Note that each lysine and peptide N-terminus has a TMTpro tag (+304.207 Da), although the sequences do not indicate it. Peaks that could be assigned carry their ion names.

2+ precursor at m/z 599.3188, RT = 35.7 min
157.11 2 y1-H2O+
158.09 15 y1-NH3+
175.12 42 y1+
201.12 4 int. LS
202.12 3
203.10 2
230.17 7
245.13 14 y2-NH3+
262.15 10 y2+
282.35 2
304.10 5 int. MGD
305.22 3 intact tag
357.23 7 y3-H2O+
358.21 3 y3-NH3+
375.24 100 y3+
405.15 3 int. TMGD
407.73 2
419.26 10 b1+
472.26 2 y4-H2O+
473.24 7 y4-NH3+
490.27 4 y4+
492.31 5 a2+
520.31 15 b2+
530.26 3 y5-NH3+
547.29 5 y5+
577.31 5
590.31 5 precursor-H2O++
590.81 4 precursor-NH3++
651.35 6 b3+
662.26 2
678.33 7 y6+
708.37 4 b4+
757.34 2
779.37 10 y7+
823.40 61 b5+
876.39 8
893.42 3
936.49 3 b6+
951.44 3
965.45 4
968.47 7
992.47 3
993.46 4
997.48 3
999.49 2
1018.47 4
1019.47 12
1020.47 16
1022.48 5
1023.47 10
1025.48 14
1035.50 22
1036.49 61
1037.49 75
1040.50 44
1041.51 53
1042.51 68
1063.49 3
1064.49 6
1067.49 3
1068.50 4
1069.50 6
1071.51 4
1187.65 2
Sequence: NTMGDLSR
Estimated confidence: very high, 99%
Runners-up: n/a
Molecular formula: C42[13C]7H85N13[15N]2O17S; Theoretical neutral mass: 1196.6144 Da; Share of listed intensity explained: 43%; Bonds covered: 7 of 7; From protein: Neuronal pentraxin-1 (Nptx1, Q62443); Taxon: Mus musculus; Measured neutral mass: 1196.623 Da

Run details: Sample source (organism): Mus musculus. Sample conditions: run type: fraction series; material: cerebellum; fraction: 54. Proteins were cut into peptides with trypsin. Fragment spectra were generated by HCD and measured on Orbitrap Exploris 480.